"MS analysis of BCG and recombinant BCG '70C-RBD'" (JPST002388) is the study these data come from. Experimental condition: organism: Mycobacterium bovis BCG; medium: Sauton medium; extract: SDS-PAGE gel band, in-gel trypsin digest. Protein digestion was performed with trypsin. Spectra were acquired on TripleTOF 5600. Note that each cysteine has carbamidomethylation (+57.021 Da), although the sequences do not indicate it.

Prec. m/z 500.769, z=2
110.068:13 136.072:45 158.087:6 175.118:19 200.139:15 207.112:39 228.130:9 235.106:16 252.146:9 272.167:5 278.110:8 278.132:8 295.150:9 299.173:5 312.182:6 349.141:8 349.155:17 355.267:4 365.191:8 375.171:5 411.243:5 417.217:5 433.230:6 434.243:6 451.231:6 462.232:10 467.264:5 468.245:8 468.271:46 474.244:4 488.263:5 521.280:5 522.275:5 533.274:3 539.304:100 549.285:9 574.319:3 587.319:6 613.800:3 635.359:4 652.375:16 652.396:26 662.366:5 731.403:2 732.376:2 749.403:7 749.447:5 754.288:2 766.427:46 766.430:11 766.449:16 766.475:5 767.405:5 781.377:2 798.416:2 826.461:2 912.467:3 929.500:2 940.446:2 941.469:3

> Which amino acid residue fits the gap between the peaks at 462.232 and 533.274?
For a gap of 71.042, the match is alanine (A), with residue mass 71.037.

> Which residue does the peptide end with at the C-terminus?
It is arginine (R).

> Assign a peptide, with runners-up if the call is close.
AYNIAGVHR (confidence 99%)

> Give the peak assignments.
y1 175.118
a2 207.112
b2 235.106
y2-NH3 295.150
int NIA 299.173
y2 312.182
b3 349.155
int AGVH 365.191
y3 411.243
a4 434.243
b4 462.232
y4 468.271
y5-NH3 522.275
b5 533.274
y5 539.304
y6-NH3 635.359
y6 652.396
y7-NH3 749.403
y7 766.430
y8-NH3 912.467
y8 929.500

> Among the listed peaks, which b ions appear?
b2, b3, b4 and b5.